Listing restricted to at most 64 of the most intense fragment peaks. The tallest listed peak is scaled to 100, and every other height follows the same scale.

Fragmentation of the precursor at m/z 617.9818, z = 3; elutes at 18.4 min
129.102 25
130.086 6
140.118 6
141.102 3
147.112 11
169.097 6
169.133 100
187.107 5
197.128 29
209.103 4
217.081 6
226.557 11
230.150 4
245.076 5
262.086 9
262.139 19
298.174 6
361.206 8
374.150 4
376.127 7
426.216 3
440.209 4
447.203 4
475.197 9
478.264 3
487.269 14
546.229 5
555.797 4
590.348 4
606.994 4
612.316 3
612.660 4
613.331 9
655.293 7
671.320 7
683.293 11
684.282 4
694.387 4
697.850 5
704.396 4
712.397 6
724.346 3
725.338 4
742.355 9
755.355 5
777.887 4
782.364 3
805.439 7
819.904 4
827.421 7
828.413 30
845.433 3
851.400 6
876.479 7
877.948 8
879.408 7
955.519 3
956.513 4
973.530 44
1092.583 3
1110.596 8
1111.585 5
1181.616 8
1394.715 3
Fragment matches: 169.133 (a2); 973.530 (y9); 828.413 (y15 2+); 197.128 (b2); 129.102 (y1-H2O); 262.139 (y2); 487.269 (y9 2+); 147.112 (y1); 475.197 (int(VTC[Carbamidomethyl]N)); 742.355 (b7); 613.331 (int(PATNTK)); 262.086 (int(TC[Carbamidomethyl])); 877.948 (y16 2+); 361.206 (y3); 1110.596 (y10); 1181.616 (y11); 805.439 (y7); 879.408 (b8); 876.479 (y8); 671.320 (b6); 376.127 (int(TC[Carbamidomethyl]N)); 298.174 (b3); 169.097 (int(PA)); 130.086 (y1-NH3); 440.209 (b8 2+); 777.887 (y14 2+); 230.150 (int(TK)); 819.904 (y15-NH3 2+); 209.103 (int(AH)); 725.338 (b7-NH3); 956.513 (y9-NH3); 555.797 (y10 2+); 374.150 (int(C[Carbamidomethyl]NV)); 590.348 (y5); 704.396 (y6); 141.102 (int(PA-CO)); 724.346 (b7-H2O); 612.316 (precursor-NH3 3+); 955.519 (y9-H2O); 1394.715 (y13); 1092.583 (y10-H2O); 478.264 (y9-H2O 2+)
Likeliest peptide: PVTC[Carbamidomethyl]NVAHPATNTKVDK
ID confidence: high
Chemical formula: C78H130N24O26S | Calculated monoisotopic mass: 1850.9309 Da | Bond coverage: 14 of 16 | Termini: one end was not made by the enzyme

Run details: Sample origin: Arabidopsis thaliana. The protease here was trypsin. MS instrument: Orbitrap Exploris 480 | fragmentation: HCD.